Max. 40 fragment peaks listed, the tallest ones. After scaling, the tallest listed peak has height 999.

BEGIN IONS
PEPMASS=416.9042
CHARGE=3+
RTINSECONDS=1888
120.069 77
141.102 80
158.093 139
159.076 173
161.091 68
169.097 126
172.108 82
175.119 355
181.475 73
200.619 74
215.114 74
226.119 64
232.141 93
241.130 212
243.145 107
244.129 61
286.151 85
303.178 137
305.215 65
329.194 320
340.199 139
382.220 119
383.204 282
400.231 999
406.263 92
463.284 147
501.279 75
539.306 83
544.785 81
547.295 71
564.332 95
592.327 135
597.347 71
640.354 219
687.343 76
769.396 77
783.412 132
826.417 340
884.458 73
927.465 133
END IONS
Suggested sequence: [+304.2071]-TGETRPAGR, confident
PTMs: a TMTpro tag on the N-terminus
Chemical formula: C45[13C]7H90N16[15N]2O17
Precursor mass error: +0.1 ppm
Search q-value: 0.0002
Measured neutral mass: 1247.691 Da
Annotation: 175.119 -> y1 +R; 232.141 -> y2 +G; 303.178 -> y3 +A; 400.231 -> y4 +P; 200.619 -> y4²⁺; 329.194 -> y6²⁺ +TR; 406.263 -> b1 +[+304.2071]-T; 463.284 -> b2 +G; 592.327 -> b3 +E; 158.093 -> y1-NH3; 215.114 -> y2-NH3; 286.151 -> y3-NH3; 382.220 -> y4-H2O; 383.204 -> y4-NH3; 539.306 -> y5-NH3; 640.354 -> y6-NH3; 769.396 -> y7-NH3; 826.417 -> y8-NH3; 564.332 -> a3; 141.102 -> int(PA-CO); 169.097 -> int(PA); 226.119 -> int(PAG); 305.215 -> whole tag

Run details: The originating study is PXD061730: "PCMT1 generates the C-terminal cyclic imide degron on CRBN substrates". Species in the dataset: Homo sapiens and Mus musculus. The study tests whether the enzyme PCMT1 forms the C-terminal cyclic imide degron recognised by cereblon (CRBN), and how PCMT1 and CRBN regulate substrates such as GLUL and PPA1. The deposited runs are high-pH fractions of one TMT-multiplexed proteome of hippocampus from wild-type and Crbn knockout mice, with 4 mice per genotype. Recorded for this sample: run type: fraction series; material: hippocampus; tmt channels: wild type and Crbn knockout mice (4 each); fraction: 14. Digestion protease: trypsin. Tandem mass spectra were obtained on Orbitrap Eclipse by means of HCD fragmentation.